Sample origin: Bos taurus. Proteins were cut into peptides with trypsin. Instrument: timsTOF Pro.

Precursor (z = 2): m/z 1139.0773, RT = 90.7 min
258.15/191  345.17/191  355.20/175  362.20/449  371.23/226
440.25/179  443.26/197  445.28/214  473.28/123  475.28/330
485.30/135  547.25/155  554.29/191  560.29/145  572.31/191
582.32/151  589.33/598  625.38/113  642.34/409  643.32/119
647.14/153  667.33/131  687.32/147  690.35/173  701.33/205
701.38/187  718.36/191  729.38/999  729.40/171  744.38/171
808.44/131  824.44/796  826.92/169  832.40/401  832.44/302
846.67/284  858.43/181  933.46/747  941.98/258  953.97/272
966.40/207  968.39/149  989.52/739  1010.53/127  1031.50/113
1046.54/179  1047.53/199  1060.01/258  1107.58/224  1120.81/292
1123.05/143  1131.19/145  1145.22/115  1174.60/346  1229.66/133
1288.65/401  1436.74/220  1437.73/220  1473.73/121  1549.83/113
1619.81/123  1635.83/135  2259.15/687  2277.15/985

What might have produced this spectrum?
SGILAAESIFNQLTNENLQSK
Chance of being right: 0.99

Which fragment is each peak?
729.38 is b8; 2277.15 is p; 824.44 is b9-H2O; 933.46 is y8; 989.52 is b10; 589.33 is y5; 362.20 is y3; 642.34 is b7; 1288.65 is y11; 1174.60 is y10; 475.28 is y4; 953.97 is y17^2+; 371.23 is b4; 258.15 is b3; 572.31 is y5-NH3; 718.36 is y6; 701.38 is a8; 1046.54 is y9; 1635.83 is y14; 1010.53 is y18^2+

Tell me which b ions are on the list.
b3, b4, b7, b8 and b10.

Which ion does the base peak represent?
m/z 729.38 represents b8, namely the first 8 residues (SGILAAES), charge 1+.

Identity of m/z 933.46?
m/z 933.46: y8, the last 8 residues (TNENLQSK), charge 1+.

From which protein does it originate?
Electron transfer flavoprotein-ubiquinone oxidoreductase, mitochondrial (ETFDH, Q2KIG0), residues 406 to 426.